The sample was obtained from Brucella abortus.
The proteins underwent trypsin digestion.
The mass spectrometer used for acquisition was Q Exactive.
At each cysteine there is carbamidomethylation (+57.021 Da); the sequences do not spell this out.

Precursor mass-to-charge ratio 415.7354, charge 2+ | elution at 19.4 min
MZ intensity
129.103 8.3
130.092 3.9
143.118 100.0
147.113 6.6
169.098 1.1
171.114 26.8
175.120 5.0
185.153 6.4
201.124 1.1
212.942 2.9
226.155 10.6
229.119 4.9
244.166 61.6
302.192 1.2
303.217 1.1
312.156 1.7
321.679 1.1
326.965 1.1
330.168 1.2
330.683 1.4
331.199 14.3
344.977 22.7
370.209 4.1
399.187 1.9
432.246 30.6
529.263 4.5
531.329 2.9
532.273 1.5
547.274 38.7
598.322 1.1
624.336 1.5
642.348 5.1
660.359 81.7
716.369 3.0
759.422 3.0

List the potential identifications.
AVIDTSPK [very high, 99%]

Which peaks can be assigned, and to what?
147.113 (y1), 244.166 (y2), 331.199 (y3), 432.246 (y4), 547.274 (y5), 660.359 (y6), 330.683 (y6²⁺), 759.422 (y7), 171.114 (b2), 129.103 (y1-H2O), 226.155 (y2-H2O), 529.263 (y5-H2O), 642.348 (y6-H2O), 321.679 (y6-H2O²⁺), 143.118 (a2), 201.124 (internal ID-CO), 229.119 (internal ID), 312.156 (internal IDT-H2O), 330.168 (internal IDT)

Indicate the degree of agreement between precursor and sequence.
By calculation the m/z is 415.7345, which means an error of +2.1 ppm.